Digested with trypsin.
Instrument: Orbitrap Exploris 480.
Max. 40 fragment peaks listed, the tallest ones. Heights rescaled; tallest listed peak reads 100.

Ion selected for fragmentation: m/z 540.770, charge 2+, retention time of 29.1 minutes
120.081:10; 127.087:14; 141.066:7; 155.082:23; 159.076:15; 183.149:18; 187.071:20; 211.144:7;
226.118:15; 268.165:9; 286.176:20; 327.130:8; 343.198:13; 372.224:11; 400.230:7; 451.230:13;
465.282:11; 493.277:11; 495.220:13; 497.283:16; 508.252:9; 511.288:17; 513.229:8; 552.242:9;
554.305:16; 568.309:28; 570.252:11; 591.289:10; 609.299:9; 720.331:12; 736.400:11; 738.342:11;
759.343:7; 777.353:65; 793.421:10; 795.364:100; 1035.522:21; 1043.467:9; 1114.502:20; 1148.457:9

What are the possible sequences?
GETGPAGPAGPIG
Posterior probability: 99%

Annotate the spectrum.
286.176 y3, 343.198 y4, 511.288 y6, 568.309 y7, 736.400 y9, 793.421 y10, 187.071 b2, 513.229 b6, 570.252 b7, 738.342 b9, 795.364 b10, 268.165 y3-18, 327.130 b4-18, 495.220 b6-18, 552.242 b7-18, 720.331 b9-18, 777.353 b10-18, 159.076 a2, 127.087 GP-28 internal, 155.082 GP internal, 183.149 PI-28 internal, 211.144 PI internal, 226.118 GPA internal, 451.230 PAGPAG internal

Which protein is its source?
Collagen type I alpha 1 chain (COL1A1, A0A8C6ABQ5, Marmota marmota), residues 1057 to 1069 (not unique: other genes encoding it, 2).